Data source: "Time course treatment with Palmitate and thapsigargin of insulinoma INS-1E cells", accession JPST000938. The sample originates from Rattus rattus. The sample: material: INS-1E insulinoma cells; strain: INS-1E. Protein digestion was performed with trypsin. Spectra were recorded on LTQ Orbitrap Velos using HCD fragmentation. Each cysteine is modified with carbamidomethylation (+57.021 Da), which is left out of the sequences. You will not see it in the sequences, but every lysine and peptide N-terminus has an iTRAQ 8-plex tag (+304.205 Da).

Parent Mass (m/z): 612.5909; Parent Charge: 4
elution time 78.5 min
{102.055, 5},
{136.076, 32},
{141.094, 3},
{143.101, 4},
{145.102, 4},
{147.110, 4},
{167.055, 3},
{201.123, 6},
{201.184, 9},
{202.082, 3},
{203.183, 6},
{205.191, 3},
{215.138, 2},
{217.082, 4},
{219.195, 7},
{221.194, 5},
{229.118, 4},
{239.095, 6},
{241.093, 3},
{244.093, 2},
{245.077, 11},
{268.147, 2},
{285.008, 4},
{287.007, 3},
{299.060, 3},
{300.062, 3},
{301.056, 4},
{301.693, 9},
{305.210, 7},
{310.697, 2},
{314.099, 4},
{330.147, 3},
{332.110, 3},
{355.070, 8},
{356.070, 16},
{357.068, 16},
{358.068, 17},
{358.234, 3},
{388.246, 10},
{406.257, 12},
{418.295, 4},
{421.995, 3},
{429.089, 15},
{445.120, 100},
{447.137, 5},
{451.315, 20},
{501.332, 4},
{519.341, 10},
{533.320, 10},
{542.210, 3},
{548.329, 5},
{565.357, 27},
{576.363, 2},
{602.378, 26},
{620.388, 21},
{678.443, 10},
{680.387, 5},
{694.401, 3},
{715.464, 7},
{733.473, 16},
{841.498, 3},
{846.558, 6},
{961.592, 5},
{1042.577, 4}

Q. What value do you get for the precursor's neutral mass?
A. It comes to 2446.334 Da, via (m/z − 1.00728) × 4.

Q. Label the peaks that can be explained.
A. 102.06 -> immonium E, 136.08 -> immonium Y, 305.21 -> intact tag, 314.10 -> int DES-H2O, 332.11 -> int DES, 406.26 -> b1, 447.14 -> int DESD, 451.32 -> y1, 501.33 -> b2-H2O, 519.34 -> b2, 548.33 -> y2-NH3, 565.36 -> y2, 602.38 -> b3-H2O, 620.39 -> b3, 678.44 -> y3, 715.46 -> b4-H2O, 733.47 -> b4, 841.50 -> y4, 846.56 -> b5, 961.59 -> b6, 1042.58 -> y6

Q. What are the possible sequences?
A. TITLLDESDISNYLNK
Posterior probability: 99%

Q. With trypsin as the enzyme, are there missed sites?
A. The peptide contains none.

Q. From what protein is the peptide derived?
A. DNA-dependent protein kinase catalytic subunit (Prkdc, D3ZTN0, Rattus norvegicus), residues 3301 to 3316 (not unique: other genes encoding it, 1).

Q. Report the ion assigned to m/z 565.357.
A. The annotation at m/z 565.357 is y2, which stands for the last 2 residues (NK), charge 1+.